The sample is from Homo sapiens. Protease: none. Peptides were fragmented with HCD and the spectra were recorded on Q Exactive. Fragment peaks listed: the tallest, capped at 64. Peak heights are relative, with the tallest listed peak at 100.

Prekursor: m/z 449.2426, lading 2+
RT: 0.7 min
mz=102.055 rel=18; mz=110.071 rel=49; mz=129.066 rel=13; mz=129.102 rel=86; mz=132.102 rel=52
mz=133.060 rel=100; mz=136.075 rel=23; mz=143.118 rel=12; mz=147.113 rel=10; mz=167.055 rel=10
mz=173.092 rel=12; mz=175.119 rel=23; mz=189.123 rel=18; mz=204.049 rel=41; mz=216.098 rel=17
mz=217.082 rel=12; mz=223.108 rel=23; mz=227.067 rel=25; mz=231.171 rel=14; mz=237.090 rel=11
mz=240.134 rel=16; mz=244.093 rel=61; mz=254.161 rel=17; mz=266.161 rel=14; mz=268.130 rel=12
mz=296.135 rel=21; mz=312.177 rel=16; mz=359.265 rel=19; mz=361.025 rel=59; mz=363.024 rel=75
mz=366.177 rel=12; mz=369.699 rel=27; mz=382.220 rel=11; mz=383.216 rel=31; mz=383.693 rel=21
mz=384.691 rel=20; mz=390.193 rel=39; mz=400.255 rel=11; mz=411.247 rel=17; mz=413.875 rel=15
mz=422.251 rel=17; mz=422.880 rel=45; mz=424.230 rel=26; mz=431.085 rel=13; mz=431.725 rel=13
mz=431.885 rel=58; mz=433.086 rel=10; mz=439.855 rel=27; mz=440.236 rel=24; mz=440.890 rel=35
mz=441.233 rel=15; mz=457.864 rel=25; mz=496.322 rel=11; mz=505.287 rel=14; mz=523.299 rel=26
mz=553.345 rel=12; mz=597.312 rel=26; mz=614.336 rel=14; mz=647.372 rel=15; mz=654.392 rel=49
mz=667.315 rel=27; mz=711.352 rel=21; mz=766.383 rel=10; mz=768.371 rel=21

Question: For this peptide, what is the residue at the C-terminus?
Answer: It is leucine or isoleucine (L/I).

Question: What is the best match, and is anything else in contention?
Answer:
  DQTGHKVL 99%

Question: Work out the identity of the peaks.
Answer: 110.071 -> H immonium; 132.102 -> y1; 216.098 -> a2; 227.067 -> b2-NH3; 231.171 -> y2; 244.093 -> b2; 296.135 -> internal TGH; 359.265 -> y3; 383.216 -> y7-NH3(2+); 383.693 -> b7(2+); 422.251 -> internal GHKV; 424.230 -> internal TGHK; 440.236 -> parent-H2O(2+); 496.322 -> y4; 553.345 -> y5; 654.392 -> y6; 667.315 -> b6; 766.383 -> b7
Likely co-fragmented peptide: RPQSGANGL (2+), giving 189.123 -> y2; 254.161 -> b2; 382.220 -> b3; 597.312 -> b6; 711.352 -> b7; 768.371 -> b8